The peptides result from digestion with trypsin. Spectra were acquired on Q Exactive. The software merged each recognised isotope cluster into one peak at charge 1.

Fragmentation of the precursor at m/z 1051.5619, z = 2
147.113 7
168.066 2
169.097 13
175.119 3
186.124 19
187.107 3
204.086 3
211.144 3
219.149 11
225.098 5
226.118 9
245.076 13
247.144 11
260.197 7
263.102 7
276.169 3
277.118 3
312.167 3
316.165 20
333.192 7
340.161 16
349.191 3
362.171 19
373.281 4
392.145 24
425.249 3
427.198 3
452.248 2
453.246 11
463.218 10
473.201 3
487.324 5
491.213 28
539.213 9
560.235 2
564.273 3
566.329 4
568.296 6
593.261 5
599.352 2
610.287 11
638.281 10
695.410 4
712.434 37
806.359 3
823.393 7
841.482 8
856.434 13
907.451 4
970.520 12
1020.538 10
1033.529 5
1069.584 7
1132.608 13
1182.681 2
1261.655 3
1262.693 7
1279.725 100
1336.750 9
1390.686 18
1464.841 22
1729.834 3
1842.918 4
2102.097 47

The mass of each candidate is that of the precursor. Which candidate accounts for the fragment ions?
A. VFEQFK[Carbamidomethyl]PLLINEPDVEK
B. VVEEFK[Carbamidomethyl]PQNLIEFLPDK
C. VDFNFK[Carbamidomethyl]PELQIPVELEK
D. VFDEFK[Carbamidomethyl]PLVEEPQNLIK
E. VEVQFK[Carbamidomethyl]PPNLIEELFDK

Option D, VFDEFK[Carbamidomethyl]PLVEEPQNLIK.

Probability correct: 90%
Matched peaks:
- y1, 147.113
- y2, 260.197
- y3, 373.281
- y4, 487.324
- y6, 712.434
- y7, 841.482
- y8, 970.520
- y9, 1069.584
- y10, 1182.681
- y11, 1279.725
- y12, 1464.841
- b2, 247.144
- b3, 362.171
- b4, 491.213
- b5, 638.281
- b6, 823.393
- b8, 1033.529
- b9, 1132.608
- b10, 1261.655
- b11, 1390.686
- b14, 1729.834
- b15, 1842.918
- y6-17, 695.410
- y11-17, 1262.693
- b4-18, 473.201
- a2, 219.149
- a4, 463.218
- a5, 610.287
- internal PL, 211.144
- internal PQ, 226.118
- internal DE, 245.076
- internal FD, 263.102
- internal EF, 277.118
- internal FK[Carbamidomethyl], 333.192
- internal PQN, 340.161
- internal FDE, 392.145
- internal PQNL, 453.246
- internal FDEF, 539.213
- internal PQNLI, 566.329
- internal PLVEE, 568.296